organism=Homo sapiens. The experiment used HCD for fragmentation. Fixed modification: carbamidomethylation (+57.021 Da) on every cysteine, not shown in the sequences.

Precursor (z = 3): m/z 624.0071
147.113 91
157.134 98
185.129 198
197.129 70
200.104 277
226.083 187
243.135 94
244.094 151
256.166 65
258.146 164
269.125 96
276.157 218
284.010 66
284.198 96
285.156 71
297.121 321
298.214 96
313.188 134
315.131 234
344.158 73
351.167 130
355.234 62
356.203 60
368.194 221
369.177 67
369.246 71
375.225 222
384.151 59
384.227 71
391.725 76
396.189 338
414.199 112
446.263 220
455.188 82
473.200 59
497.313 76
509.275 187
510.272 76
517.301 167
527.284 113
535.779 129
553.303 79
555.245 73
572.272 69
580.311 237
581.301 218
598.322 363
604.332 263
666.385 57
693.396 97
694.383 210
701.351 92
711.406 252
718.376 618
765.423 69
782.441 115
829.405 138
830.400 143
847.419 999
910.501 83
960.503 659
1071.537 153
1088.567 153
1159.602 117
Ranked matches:
1. ENAVLALAQIENSAAVEK (0.99)
Modifications: none
Formula: C80H136N22O29
Bonds covered: 16 of 17
Organism: Homo sapiens
Observed mass: 1868.999 Da
Residues whose order the peaks leave open: E1-N2
Annotation: 147.113 (y1) | 157.134 (internal LA-CO) | 185.129 (internal LA) | 200.104 (internal AQ) | 226.083 (b2-H2O) | 243.135 (internal IE) | 244.094 (b2) | 256.166 (internal ALA) | 258.146 (y2-H2O) | 276.157 (y2) | 284.198 (internal AVL) | 285.156 (internal NAV) | 297.121 (b3-H2O) | 298.214 (internal LAL) | 313.188 (internal LAQ) | 315.131 (b3) | 344.158 (internal NSAA) | 355.234 (internal AVLA) | 375.225 (y3) | 384.227 (internal ALAQ) | 396.189 (b4-H2O) | 414.199 (b4) | 446.263 (y4) | 509.275 (b5-H2O) | 517.301 (y5) | 527.284 (b5) | 535.779 (y10-H2O++) | 581.301 (b6-NH3) | 598.322 (b6) | 604.332 (y6) | 693.396 (b7-H2O) | 694.383 (b7-NH3) | 701.351 (y7-NH3) | 711.406 (b7) | 718.376 (y7) | 765.423 (b8-NH3) | 782.441 (b8) | 829.405 (y8-H2O) | 830.400 (y8-NH3) | 847.419 (y8) | 910.501 (b9) | 960.503 (y9) | 1071.537 (y10-NH3) | 1088.567 (y10) | 1159.602 (y11)